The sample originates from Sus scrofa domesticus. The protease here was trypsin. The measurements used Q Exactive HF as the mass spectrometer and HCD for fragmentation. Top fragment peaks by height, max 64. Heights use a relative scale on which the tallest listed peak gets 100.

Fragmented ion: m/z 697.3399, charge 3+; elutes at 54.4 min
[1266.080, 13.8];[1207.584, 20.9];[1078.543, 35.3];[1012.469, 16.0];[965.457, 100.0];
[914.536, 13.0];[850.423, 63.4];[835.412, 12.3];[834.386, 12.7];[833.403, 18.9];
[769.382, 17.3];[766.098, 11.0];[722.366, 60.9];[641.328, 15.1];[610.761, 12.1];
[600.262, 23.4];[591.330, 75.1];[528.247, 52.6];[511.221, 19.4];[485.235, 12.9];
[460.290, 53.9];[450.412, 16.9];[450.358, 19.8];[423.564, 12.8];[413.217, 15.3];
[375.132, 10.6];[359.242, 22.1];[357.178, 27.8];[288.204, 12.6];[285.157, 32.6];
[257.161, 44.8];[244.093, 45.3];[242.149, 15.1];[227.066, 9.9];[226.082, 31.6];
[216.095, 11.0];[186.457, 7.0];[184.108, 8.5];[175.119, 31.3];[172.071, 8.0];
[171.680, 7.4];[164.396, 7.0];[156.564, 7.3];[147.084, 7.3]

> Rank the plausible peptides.
[+57.0215]-NLQDLQNEIDQMMTALR
Confidence: very likely, 90%
Lower-ranked matches: n/a

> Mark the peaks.
mz,ion
965.457,y8
591.330,y5
850.423,y7
722.366,y6
460.290,y4
528.247,b4
244.093,internal QD
257.161,a2
1078.543,y9
285.157,b2
175.119,y1
357.178,internal LQD
359.242,y3
1207.584,y10
511.221,b4-17
833.403,y7-17
769.382,b6
1012.469,b8
413.217,b3
641.328,b5
242.149,internal LQ
485.235,internal QDLQ
288.204,y2
375.132,internal DQM
172.071,b1